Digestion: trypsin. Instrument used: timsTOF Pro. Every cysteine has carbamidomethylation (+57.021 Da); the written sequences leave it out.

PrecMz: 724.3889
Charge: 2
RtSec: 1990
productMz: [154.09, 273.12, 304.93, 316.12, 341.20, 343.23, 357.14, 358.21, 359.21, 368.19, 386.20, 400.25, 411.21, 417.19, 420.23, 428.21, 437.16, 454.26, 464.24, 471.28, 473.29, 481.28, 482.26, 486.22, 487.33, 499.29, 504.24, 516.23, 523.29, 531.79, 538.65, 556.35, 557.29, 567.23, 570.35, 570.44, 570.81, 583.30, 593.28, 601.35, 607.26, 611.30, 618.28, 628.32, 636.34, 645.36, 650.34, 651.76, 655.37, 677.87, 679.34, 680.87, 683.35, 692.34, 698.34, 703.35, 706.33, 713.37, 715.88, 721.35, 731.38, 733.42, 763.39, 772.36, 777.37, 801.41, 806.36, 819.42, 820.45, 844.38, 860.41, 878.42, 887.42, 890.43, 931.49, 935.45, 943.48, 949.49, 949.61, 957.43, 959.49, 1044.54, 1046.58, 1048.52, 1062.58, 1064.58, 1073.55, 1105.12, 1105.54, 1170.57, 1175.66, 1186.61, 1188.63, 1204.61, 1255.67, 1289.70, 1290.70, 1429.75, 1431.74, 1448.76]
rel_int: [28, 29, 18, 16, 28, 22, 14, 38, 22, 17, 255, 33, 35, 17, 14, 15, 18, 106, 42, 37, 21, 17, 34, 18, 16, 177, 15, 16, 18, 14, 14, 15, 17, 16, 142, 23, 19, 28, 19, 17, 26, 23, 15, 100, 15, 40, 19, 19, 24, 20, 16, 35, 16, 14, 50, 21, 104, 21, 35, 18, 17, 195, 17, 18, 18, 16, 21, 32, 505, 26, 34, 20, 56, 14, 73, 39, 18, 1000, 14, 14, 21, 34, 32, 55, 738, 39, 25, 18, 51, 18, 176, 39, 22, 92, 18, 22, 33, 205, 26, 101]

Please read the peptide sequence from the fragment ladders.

Precursor (2+) at m/z 724.3889: neutral mass 1446.763 Da.

From a start of water plus a proton (19.018), the y ions read from the C-terminal end:
y? 343.23: +324.21 = a gap of unknown composition
y? 400.25: +57.02 = G
y? 570.35: +170.10 = a gap that may be A + V, or G + L/I (this step gives no order)
y? 733.42: +163.07 = Y
y? 820.45: +87.03 = S
y? 949.49: +129.04 = E
y? 1062.58: +113.09 = L/I
y? 1175.66: +113.08 = L/I
y? 1289.70: +114.04 = N
What is left from the last y ion to MH+: 158.07 = a gap that may be A + S, or G + T (this step gives no order)

b series (read from the N-terminus; start 1.007, a proton):
b? 273.12: +272.11 = a gap of unknown composition
b? 386.20: +113.08 = L/I
b? 499.29: +113.09 = L/I
b? 628.32: +129.03 = E
b? 878.42: +250.10 = a gap that may be S + Y (this step gives no order)
b? 935.45: +57.03 = G
b? 1048.52: +113.07 = L/I
b? 1105.54: +57.02 = G
b? 1204.61: +99.07 = V
Difference between MH+ less water and the last b ion: 225.15 = a gap that may be K + P (this step gives no order)

That gives <158.07>NLLESYGLGV<225.15>; these steps do not settle the rest. L = Leu or Ile.

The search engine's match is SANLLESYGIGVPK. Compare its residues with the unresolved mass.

SA weighs 158.069, for the gap of 158.07.
PK weighs 225.148, for the gap of 225.15.
Total: 1446.772 Da calculated, 1446.763 Da from the precursor.

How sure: 99%
Ion assignments: 343.23 -> y3, 400.25 -> y4, 570.35 -> y6, 733.42 -> y7, 820.45 -> y8, 949.49 -> y9, 1062.58 -> y10, 531.79 -> y10++, 1175.66 -> y11, 1289.70 -> y12, 645.36 -> y12++, 680.87 -> y13++, 273.12 -> b3, 386.20 -> b4, 499.29 -> b5, 628.32 -> b6, 878.42 -> b8, 935.45 -> b9, 1048.52 -> b10, 1105.54 -> b11, 1204.61 -> b12, 931.49 -> y9-H2O, 636.34 -> y12-H2O++, 368.19 -> b4-H2O, 481.28 -> b5-H2O, 482.26 -> b5-NH3, 611.30 -> b6-NH3, 698.34 -> b7-NH3, 860.41 -> b8-H2O, 1186.61 -> b12-H2O, 715.88 -> precursor-NH3++, 1290.70 -> y12 M+1